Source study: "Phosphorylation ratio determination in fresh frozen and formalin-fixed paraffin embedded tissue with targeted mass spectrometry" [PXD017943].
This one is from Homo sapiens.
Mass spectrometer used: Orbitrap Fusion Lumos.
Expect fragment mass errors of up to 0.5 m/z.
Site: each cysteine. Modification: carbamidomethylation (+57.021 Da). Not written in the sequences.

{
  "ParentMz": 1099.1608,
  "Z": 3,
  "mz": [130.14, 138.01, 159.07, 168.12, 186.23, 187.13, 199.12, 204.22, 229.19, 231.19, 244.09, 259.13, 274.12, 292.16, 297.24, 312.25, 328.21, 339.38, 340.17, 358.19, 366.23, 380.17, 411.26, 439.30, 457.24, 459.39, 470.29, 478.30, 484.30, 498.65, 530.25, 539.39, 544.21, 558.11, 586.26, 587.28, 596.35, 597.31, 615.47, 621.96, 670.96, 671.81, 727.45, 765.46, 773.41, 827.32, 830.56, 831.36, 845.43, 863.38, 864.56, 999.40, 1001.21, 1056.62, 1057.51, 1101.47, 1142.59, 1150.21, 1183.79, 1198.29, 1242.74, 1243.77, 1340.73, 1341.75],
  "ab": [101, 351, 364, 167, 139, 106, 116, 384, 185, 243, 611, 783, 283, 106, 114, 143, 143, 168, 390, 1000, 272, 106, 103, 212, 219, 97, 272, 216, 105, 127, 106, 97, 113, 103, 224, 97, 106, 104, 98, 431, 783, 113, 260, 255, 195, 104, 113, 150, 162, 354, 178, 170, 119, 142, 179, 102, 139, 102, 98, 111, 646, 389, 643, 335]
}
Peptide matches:
- EEVVEQGELNATEEVWIPGEGHPES[Phospho]PEPK [99%]
Formula: C140H212N35O55P; Mass error: +0.0 ppm; Cleavages seen: 11 of 28; Observed mass: 3294.461 Da; Order taken from the database: Q6-T12, E13-W16, P18-E20, G21-H22, P23-S25, P26-E27, P28-K29
Peak annotations: 358.19: b3, 259.13: b2, 670.96: y12^2, 1242.74: y23-H3PO4^2 or y12-H3PO4, 1340.73: y12, 244.09: y2, 621.96: y12-H3PO4^2, 340.17: b3-H2O, 159.07: W immonium, 863.38: y7, 1341.75: y12 M+1, 470.29: y4, 727.45: y13^2, 765.46: y7-H3PO4, 231.19: a2, 586.26: b5, 457.24: b4, 439.30: b4-H2O, 1057.51: y9, 864.56: y7 M+1, 999.40: y17^2, 845.43: y7-H2O, 130.14: y1-NH3 or b2^2, 587.28: b5 M+1, 539.39: y5-H3PO4